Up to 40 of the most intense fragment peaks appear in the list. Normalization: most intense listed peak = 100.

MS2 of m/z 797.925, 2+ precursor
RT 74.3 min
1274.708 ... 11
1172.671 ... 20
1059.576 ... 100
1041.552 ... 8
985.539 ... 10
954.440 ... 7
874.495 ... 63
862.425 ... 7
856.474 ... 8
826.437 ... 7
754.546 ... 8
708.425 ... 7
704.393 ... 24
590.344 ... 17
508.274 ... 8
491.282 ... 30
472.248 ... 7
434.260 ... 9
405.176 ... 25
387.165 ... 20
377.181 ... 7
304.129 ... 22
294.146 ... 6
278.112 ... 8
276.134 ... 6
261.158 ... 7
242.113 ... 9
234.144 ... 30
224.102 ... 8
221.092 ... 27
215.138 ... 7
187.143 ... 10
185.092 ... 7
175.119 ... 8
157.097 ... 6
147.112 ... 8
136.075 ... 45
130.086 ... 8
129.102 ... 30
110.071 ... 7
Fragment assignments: y11+ 1059.576 | y9+ 874.495 | Y immonium 136.075 | y2+ 234.144 | y1-H2O+ 129.102 | y5+ 491.282 | b2+ 221.092 | b4-H2O+ 405.176 | y7+ 704.393 | b3-H2O+ 304.129 | y12+ 1172.671 | y6+ 590.344 | internal TL-CO 187.143 | y4+ 434.260 | y1+ 147.112 | y1-NH3+ 130.086 | internal TL 215.138 | internal VG 157.097 | a3+ 294.146
Assignment: YGTTLGQGLNVGTVSK
P(correct): 99%
Share of listed intensity explained: 74%
Bond coverage: 10 of 15
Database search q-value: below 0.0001
Species: Mytilus edulis
Measured neutral mass: 1593.835 Da
Residues the ladder does not order: Y1-G2, G6-Q7, G8-L9, T13-V14

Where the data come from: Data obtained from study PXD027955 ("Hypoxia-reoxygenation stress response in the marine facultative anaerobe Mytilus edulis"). The sample was prepared from Mytilus edulis. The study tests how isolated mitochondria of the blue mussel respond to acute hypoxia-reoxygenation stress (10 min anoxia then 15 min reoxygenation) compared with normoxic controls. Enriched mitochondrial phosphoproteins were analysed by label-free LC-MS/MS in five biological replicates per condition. The enzyme used for digestion was trypsin. The mass spectrometer was Q Exactive.